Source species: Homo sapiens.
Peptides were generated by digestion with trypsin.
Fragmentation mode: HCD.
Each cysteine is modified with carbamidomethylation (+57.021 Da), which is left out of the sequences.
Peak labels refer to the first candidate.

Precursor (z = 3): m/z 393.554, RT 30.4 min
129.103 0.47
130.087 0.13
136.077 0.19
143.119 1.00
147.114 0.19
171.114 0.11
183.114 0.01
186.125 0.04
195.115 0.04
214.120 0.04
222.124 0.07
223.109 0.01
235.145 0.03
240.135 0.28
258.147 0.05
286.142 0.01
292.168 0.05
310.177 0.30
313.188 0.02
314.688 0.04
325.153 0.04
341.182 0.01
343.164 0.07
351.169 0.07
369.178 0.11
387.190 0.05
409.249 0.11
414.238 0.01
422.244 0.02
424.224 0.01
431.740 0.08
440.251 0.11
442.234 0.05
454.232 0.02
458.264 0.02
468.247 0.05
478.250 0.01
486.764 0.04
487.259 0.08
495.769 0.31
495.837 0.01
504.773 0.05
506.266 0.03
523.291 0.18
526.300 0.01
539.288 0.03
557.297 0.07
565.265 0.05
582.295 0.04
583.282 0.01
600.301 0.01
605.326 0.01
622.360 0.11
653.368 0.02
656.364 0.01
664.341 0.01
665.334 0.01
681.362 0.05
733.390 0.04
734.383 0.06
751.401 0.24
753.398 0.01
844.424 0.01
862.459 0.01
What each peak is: 147.114 y1; 310.177 y2; 409.249 y3; 523.291 y4; 622.360 y5; 751.401 y6; 440.251 y7(2+); 504.773 y8(2+); 171.114 b2; 557.297 b5; 656.364 b6; 129.103 y1-H2O; 130.087 y1-NH3; 292.168 y2-H2O; 506.266 y4-NH3; 605.326 y5-NH3; 733.390 y6-H2O; 734.383 y6-NH3; 431.740 y7-NH3(2+); 495.769 y8-H2O(2+); 539.288 b5-H2O; 143.119 a2; 186.125 internal VN-CO; 214.120 internal VN; 240.135 internal EK-H2O; 258.147 internal EK; 313.188 internal VNV; 325.153 internal EVN-H2O; 343.164 internal EVN; 369.178 internal EKE-H2O; 387.190 internal EKE; 442.234 internal EVNV; 136.077 imm(Y)
Possible sequences:
  GIEKEVNVYK - secure
Mods: none
Formula: C53H87N13O17
Theoretical neutral mass: 1177.6343 Da
Explained intensity: 85%
Cleavages seen: 8 of 9
From protein: PDZ domain-containing protein GIPC2 (GIPC2, Q8TF65)
Residues: 113-122
Organism: Homo sapiens
Precursor neutral mass: 1177.640 Da